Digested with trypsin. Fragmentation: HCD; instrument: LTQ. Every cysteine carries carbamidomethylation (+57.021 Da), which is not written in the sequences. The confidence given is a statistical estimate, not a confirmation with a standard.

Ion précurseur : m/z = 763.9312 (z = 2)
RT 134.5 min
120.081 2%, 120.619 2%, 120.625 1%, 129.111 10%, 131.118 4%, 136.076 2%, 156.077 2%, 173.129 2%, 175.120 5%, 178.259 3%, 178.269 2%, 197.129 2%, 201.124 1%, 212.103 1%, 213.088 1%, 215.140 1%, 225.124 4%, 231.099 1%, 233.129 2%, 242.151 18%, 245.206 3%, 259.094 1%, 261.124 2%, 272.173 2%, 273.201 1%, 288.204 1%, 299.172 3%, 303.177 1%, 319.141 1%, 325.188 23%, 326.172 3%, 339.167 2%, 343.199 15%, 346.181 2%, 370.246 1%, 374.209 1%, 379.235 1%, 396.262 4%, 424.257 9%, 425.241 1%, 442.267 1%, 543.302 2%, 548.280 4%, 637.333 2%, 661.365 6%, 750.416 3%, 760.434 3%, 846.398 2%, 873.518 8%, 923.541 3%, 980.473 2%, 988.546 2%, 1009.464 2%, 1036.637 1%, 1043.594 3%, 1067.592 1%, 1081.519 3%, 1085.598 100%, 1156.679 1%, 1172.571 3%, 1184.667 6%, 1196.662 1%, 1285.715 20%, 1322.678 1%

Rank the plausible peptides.
LQTVPDLVLGASSAR
Confidence: 99%

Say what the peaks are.
173.129 = int. TV-CO | 175.120 = y1 | 197.129 = int. VP | 201.124 = int. TV | 213.088 = int. PD | 225.124 = b2-NH3 | 242.151 = b2 | 325.188 = b3-H2O | 326.172 = b3-NH3 | 343.199 = b3 | 424.257 = b4-H2O | 425.241 = b4-NH3 | 442.267 = b4 | 543.302 = y11++ | 548.280 = y6 | 661.365 = y7 | 760.434 = y8 | 873.518 = y9 | 988.546 = y10 | 1067.592 = y11-H2O | 1085.598 = y11 | 1184.667 = y12 | 1285.715 = y13

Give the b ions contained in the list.
b2, b3 and b4.

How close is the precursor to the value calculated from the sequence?
Taking 763.9305 as the calculated m/z, the error equals +0.9 ppm.

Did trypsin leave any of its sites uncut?
No.